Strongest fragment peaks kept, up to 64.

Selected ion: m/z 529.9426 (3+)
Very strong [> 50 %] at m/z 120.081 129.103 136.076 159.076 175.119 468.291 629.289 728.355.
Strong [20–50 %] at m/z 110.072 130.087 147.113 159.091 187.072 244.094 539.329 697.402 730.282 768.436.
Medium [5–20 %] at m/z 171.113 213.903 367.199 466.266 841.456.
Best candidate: DAGAASVTFASAAPPVR
Est. probability: 0.90
Modifications: none; Error: +0.4 ppm; Observed mass: 1586.806 Da; Residues whose order the peaks leave open: D1-A2, A4-F9, S11-A12, P14-V16
Peak identities: 120.081 -> F immonium; 159.076 -> a2+; 175.119 -> y1+; 187.072 -> b2+; 244.094 -> b3+; 468.291 -> y4+; 539.329 -> y5+; 697.402 -> y7+; 768.436 -> y8+

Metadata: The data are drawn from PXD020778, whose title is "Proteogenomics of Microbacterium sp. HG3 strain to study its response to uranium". Species of origin: Microbacterium sp. Conditions of this sample: strain: HG3. Enzymatic digestion was performed using trypsin. Spectrometer: Q Exactive HF.